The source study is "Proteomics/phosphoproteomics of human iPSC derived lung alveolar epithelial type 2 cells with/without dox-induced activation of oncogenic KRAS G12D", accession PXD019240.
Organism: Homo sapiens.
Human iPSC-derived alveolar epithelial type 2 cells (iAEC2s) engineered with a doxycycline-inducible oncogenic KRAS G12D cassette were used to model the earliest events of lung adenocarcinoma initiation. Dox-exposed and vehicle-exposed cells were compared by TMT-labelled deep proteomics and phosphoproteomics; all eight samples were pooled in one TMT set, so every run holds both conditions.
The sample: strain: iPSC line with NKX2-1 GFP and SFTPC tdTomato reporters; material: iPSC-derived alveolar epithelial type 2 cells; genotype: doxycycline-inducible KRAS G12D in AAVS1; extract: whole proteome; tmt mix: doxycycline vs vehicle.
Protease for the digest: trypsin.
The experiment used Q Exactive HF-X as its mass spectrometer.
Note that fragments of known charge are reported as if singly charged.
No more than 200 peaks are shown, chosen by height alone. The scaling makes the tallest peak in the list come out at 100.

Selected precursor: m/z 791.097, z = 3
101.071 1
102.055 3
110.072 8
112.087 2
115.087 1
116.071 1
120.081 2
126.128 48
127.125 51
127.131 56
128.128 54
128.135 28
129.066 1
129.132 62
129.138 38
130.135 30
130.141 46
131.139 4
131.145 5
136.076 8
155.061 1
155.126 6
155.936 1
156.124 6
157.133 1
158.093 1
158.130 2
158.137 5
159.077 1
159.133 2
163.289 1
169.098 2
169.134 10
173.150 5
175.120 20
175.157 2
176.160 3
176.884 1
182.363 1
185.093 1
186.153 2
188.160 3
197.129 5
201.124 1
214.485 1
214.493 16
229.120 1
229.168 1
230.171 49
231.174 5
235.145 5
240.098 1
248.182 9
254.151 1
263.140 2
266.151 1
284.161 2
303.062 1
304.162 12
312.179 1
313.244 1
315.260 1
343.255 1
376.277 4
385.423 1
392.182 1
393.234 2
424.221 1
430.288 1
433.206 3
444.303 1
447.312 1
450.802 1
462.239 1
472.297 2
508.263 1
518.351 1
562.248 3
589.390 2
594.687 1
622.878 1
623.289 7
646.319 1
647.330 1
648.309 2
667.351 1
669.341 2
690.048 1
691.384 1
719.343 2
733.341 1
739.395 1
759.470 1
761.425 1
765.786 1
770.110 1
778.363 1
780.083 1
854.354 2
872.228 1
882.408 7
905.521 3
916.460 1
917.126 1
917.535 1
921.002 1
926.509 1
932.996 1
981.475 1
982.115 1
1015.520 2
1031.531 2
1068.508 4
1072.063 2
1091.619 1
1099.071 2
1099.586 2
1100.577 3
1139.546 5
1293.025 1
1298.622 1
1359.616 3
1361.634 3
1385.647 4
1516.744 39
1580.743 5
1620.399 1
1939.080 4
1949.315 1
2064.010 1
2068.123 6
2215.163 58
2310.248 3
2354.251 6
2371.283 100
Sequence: [+229.1629]-IEK[+229.1629]AMK[+229.1629]EYEEEER, probability 0.90
PTMs: a TMT 6/10/11-plex tag on the N-terminus, a TMT 6/10/11-plex tag on K3 and a TMT 6/10/11-plex tag on K6 | Molecular formula: C95[13C]12H174N21[15N]3O33S | Calculated monoisotopic mass: 2370.2709 Da | Share of listed intensity explained: 67% | Bonds covered: 8 of 12 | From protein: Hsp90 co-chaperone Cdc37 (CDC37, Q16543) | Species: Homo sapiens | Precursor neutral mass: 2370.269 Da
Peaks accounted for: 175.120 [y1]; 304.162 [y2]; 433.206 [y3]; 562.248 [y4]; 854.354 [y6]; 343.255 [b1]; 472.297 [b2]; 450.802 [b4++]; 759.470 [b7++]; 905.521 [b9++]; 1939.080 [b10]; 2068.123 [b11]; 158.093 [y1-NH3]; 315.260 [a1]; 444.303 [a2]; 2371.283 [precursor]; 102.055 [Imm-E]; 112.087 [Imm-R-NH3]; 136.076 [Imm-Y]; 230.171 [whole tag]; 126.128 [reporter ion]; 127.125 [reporter ion]; 127.131 [reporter ion]; 128.128 [reporter ion]; 128.135 [reporter ion]; 129.132 [reporter ion]; 129.138 [reporter ion]; 130.135 [reporter ion]; 130.141 [reporter ion]; 131.139 [reporter ion]; 131.145 [reporter ion]; 231.174 [whole tag M+1]